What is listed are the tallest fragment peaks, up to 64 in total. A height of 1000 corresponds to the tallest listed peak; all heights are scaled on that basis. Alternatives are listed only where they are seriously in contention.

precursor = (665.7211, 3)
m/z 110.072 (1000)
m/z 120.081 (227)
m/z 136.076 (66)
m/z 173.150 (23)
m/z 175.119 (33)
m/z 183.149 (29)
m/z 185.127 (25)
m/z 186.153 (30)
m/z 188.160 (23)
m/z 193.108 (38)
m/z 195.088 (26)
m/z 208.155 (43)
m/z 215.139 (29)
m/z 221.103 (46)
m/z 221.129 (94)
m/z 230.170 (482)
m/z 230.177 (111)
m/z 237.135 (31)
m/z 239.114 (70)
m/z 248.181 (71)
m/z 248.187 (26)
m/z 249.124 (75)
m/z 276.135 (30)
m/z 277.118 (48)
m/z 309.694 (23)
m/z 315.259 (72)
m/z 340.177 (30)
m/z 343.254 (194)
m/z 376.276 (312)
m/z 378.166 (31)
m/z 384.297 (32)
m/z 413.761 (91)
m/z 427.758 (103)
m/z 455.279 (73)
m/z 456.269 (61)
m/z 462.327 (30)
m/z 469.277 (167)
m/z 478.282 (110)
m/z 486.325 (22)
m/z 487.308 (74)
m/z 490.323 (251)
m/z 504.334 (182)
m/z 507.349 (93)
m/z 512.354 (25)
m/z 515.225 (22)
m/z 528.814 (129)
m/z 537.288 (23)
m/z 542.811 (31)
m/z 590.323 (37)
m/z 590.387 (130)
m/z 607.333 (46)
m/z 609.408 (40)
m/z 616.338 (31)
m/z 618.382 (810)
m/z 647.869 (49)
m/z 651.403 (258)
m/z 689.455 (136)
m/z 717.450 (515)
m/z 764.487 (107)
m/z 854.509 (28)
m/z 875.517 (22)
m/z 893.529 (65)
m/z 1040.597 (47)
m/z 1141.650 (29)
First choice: [+229.1629]-LFQVHTFEIFQK[+229.1629], near certain, 99%
Mass error: +1.0 ppm | Share of listed intensity explained: 82% | Bond coverage: 11 of 11 | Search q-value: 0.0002 | Protein match: Transmembrane and coiled-coil domain-containing protein 3 (TMCO3, Q6UWJ1) | Organism: Homo sapiens | Observed mass: 1994.141 Da | Order not fixed by the main ion series: none
Assignments: imm H (110.07), imm F (120.08), internal HT-H2O (221.10), internal TF-CO (221.13), intact tag (230.17), internal VH (237.14), internal HT (239.11), internal TF (249.12), internal FQ (276.14), internal FE (277.12), a1 (315.26), b1 (343.25), y1 (376.28), internal TFE (378.17), b5²⁺ (427.76), a2 (462.33), b6-H2O²⁺ (469.28), b6²⁺ (478.28), y2-H2O (486.33), y2-NH3 (487.31), b2 (490.32), y2 (504.33), internal HTFE (515.23), b7-H2O²⁺ (542.81), a3 (590.39), b8-H2O²⁺ (607.33), b8²⁺ (616.34), b3 (618.38), y3 (651.40), a4 (689.46), b4 (717.45), y4 (764.49), b5 (854.51), y5-H2O (875.52), y5 (893.53), y6 (1040.60), y7 (1141.65)

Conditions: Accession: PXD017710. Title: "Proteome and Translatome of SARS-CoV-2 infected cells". The biological material was derived from Homo sapiens. The sample: run type: fraction series; material: cells; fraction: 8. The enzyme used for digestion was trypsin. Mass spectrometer Q Exactive HF, fragmentation HCD.